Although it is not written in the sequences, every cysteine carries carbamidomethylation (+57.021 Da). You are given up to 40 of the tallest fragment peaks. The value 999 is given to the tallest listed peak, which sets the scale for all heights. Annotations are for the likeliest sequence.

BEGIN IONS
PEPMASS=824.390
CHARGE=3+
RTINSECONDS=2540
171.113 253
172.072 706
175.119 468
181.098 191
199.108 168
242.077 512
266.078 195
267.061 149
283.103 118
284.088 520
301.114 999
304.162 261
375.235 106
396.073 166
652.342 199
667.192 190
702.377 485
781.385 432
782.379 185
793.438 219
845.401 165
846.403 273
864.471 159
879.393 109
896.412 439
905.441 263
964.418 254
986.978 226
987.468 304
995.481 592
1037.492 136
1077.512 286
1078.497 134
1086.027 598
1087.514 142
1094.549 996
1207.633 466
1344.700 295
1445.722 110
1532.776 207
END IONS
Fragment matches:
mz,ion
171.113,int. PT-CO
172.072,b2
175.119,y1
181.098,int. PT-H2O
199.108,int. PT
283.103,b3-H2O
284.088,b3-NH3
301.114,b3
375.235,y3
652.342,y5
781.385,y6
879.393,y7-NH3
896.412,y7
905.441,y16++
986.978,y17++
995.481,y8
1037.492,y18++
1077.512,y9-NH3
1086.027,y19++
1094.549,y9
1207.633,y10
1344.700,y11
1532.776,y13
ID: NGEPTYGGYSTHIVVDENYTVR, probability 0.99
Modifications: none; Chemical formula: C108H159N29O38; Calculated monoisotopic mass: 2470.1401 Da; Backbone bonds with an ion: 15 of 21; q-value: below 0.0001; Residues the ladder does not order: N1-G2, G7-Y9, S10-T11, N18-Y19, T20-V21

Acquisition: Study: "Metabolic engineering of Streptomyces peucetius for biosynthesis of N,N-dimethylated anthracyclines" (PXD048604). The sample derives from Streptomyces peucetius subsp. caesius. The sample was digested using trypsin. Measured on Q Exactive HF (HCD).